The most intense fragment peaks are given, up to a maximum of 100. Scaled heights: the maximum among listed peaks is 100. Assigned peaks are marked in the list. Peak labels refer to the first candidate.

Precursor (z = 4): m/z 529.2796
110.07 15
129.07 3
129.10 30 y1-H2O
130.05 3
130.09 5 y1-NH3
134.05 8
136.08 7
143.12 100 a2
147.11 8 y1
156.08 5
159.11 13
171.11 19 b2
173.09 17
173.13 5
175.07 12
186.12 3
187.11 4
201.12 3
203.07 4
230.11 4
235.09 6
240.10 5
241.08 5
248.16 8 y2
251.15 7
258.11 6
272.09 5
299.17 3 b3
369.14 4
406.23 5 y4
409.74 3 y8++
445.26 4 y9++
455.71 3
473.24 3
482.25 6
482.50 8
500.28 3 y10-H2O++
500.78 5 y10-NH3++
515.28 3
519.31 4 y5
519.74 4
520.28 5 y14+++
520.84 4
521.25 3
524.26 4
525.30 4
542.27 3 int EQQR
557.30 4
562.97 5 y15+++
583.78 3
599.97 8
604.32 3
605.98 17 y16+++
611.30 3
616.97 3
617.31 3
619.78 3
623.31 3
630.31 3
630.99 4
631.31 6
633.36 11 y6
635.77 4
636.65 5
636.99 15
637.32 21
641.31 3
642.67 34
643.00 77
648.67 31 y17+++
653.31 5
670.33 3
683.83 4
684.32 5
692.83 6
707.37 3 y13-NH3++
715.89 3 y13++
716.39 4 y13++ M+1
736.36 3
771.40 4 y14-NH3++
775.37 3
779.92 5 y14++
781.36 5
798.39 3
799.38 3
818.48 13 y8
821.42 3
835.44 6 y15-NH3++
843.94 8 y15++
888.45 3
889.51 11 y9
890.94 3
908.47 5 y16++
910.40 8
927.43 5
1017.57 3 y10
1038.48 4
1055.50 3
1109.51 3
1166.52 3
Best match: GIQEQQRQEQAGKNLGTTK
Probability: 99%
Mods: none
Calculated monoisotopic mass: 2113.0876 Da
Error: +0.8 ppm
Intensity explained: 42%
Backbone bonds with an ion: 13 of 18
Observed mass: 2113.089 Da
Stretches of unproven order: G1-I2, R7-E9, G12-K13, G16-T17

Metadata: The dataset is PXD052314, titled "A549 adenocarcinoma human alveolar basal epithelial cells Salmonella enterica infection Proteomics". Organisms in this study: Escherichia coli and Homo sapiens. Experimental condition: strain: A549; material: cells. The analysis was done without digesting the sample with a protease. Instrument used: Orbitrap Exploris 480. Fragmentation used: HCD.